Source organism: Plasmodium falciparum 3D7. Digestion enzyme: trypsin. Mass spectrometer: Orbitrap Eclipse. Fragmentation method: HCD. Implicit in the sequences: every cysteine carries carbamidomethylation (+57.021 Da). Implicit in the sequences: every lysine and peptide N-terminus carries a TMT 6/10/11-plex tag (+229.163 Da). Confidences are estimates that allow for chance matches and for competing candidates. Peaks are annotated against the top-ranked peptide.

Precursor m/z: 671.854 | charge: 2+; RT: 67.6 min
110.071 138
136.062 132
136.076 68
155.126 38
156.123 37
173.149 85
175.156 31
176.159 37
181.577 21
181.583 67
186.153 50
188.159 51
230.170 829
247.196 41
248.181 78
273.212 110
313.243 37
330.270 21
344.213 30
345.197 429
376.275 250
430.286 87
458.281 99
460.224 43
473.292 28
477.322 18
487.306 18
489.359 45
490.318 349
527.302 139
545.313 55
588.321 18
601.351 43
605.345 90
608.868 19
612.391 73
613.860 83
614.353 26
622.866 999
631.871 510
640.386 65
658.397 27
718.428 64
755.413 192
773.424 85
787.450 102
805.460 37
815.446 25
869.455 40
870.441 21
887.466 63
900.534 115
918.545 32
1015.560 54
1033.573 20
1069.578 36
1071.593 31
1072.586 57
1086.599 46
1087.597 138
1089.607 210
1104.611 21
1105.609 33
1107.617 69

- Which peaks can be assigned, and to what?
  230.170 (whole tag); 345.197 (b1); 376.275 (y1); 430.286 (a2); 458.281 (b2); 473.292 (y2-NH3); 490.318 (y2); 527.302 (b3-H3PO4); 588.321 (y3-NH3); 605.345 (y3); 622.866 (prec-H3PO4^2); 640.386 (b4-H3PO4); 718.428 (y4); 755.413 (b5-H3PO4); 787.450 (y5-H3PO4); 869.455 (b6-H3PO4); 900.534 (y6-H3PO4)

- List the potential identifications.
  DIS(+79.97)IDNK
Probability: 90%
Also possible: DIS(+79.97)LDNK - 5%